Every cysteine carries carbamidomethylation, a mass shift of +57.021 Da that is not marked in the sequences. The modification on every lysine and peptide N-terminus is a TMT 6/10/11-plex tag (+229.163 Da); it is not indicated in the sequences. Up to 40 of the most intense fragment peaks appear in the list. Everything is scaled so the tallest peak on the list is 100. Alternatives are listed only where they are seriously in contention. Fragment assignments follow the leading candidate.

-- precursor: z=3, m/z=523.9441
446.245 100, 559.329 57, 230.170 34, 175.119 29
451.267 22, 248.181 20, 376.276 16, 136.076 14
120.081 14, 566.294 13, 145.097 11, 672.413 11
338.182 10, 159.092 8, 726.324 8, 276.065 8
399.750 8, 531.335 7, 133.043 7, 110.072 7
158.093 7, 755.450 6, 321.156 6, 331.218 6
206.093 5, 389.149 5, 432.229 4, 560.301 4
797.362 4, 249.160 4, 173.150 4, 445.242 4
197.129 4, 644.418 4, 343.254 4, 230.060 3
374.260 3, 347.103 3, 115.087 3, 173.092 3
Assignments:
* 446.245 = b2
* 559.329 = b3
* 230.170 = whole tag
* 175.119 = y1
* 451.267 = y3
* 136.076 = Imm-Y
* 566.294 = y4
* 145.097 = internal TA-CO
* 672.413 = b4
* 338.182 = y2
* 726.324 = y5
* 276.065 = internal CD
* 531.335 = a3
* 133.043 = Imm-C(cam)
* 158.093 = y1-NH3
* 755.450 = b5-H2O
* 321.156 = y2-NH3
* 331.218 = b1
* 389.149 = internal CDL
* 797.362 = y6
* 644.418 = a4
* 347.103 = internal ACD
* 173.092 = internal TA
Matches:
1. TDLLTACDLYR - 0.99
Modifications: only the fixed ones; Matched intensity: 76%; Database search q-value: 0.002; Precursor neutral mass: 1568.810 Da; Order not fixed by the main ion series: none

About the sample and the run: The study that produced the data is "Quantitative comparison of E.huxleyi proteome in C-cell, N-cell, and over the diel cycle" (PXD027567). The sample was sourced from Emiliania huxleyi. Digested with trypsin. Instrument: Q Exactive HF (fragmentation by HCD).